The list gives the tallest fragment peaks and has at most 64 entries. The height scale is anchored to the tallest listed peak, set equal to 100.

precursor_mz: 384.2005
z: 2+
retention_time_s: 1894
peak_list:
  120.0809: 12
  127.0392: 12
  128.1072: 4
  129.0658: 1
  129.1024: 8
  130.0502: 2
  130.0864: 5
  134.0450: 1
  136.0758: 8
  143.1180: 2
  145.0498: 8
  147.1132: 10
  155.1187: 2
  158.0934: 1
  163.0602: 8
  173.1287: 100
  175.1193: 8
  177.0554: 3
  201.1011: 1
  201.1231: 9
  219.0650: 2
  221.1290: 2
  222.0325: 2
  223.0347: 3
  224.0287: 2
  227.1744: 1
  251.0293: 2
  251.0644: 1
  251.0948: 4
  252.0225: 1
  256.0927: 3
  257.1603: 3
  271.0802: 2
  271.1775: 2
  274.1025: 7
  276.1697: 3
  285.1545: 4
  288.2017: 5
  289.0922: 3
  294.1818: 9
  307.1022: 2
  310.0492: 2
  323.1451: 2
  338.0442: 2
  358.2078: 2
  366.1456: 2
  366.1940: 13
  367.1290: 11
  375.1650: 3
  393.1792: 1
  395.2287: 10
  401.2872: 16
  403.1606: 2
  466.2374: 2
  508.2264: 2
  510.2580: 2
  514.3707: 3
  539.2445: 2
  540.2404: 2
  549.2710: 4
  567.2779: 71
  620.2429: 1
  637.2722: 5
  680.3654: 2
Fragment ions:
y1 +K: 147.1132
y2 +F: 294.1818
y3 +T: 395.2287
y4 +D: 510.2580
y5 +G: 567.2779
y6 +I: 680.3654
b2 +SI: 201.1231
y1-H2O: 129.1024
y1-NH3: 130.0864
y2-H2O: 276.1697
y5-H2O: 549.2710
a2: 173.1287
int(GDT-H2O): 256.0927
int(GDT): 274.1025
immonium F: 120.0809
Ranked matches:
1. SIGDTFK [almost certain, 99%]
Formula: C34H54N8O12 | Precursor mass error: +0.4 ppm | Matched intensity: 59% | Bond coverage: 6 of 6 | Residues whose order the peaks leave open: none

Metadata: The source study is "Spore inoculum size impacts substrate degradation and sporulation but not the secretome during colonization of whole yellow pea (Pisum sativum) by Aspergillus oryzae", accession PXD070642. The study covers Lathyrus oleraceus and Aspergillus oryzae RIB40. Recorded for this sample: material: aqueous extract of colonized pea; time: 7 days; medium: whole yellow pea (solid-state fermentation). Digestion was done with trypsin. For these measurements the instrument was Orbitrap Exploris 480.